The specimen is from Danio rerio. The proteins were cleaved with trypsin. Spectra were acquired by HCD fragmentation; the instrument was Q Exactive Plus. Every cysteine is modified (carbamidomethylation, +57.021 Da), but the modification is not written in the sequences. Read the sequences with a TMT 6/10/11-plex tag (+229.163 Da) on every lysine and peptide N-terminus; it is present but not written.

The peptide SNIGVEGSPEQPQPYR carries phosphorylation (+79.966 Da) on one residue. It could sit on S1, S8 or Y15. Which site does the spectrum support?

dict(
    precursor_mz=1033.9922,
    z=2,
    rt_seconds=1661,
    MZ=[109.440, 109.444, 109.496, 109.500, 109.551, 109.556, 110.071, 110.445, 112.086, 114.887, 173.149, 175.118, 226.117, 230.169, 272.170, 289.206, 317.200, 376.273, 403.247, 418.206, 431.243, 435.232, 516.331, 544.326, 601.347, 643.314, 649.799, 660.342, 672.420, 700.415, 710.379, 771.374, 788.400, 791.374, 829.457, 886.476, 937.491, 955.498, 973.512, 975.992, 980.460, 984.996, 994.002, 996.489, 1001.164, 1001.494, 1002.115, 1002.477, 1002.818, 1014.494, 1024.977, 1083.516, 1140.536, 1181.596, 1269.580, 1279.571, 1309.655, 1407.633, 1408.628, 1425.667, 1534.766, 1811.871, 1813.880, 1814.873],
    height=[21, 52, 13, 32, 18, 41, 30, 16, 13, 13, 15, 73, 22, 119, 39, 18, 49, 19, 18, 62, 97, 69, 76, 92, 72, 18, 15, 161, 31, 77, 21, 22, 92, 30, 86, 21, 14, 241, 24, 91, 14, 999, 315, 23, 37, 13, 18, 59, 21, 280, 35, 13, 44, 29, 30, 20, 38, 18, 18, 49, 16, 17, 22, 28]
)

The ions b2 at 431.243, b3 at 544.326 and b6 at 829.457 fit S8 and not S1. What is seen for y5 at 660.342, y6 at 788.400 and y8 at 1014.494 fits S8 and does not fit Y15. The answer is S8, corresponding to SNIGVEGS(+79.97)PEQPQPYR.

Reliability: 0.99
Fragment annotation:
ion	m/z
y1	175.118
y3	435.232
y5	660.342
y6	788.400
y8	1014.494
b1	317.200
b2	431.243
b3	544.326
b4	601.347
b5	700.415
b6	829.457
b7	886.476
b10	1279.571
b11	1407.633
y3-NH3	418.206
y5-NH3	643.314
y6-NH3	771.374
y8-H2O	996.489
y9-H3PO4	1083.516
y10-H3PO4	1140.536
y11-H3PO4	1269.580
y13-H3PO4	1425.667
b8-H3PO4	955.498
b10-H3PO4	1181.596
b11-H3PO4	1309.655
b13-H3PO4	1534.766
a1	289.206
a2	403.247
a3	516.331
a5	672.420
parent-H3PO4++	984.996
parent-H2O++	1024.977
internal QP	226.117
imm R-NH3	112.086
whole tag	230.169
b11 13C	1408.628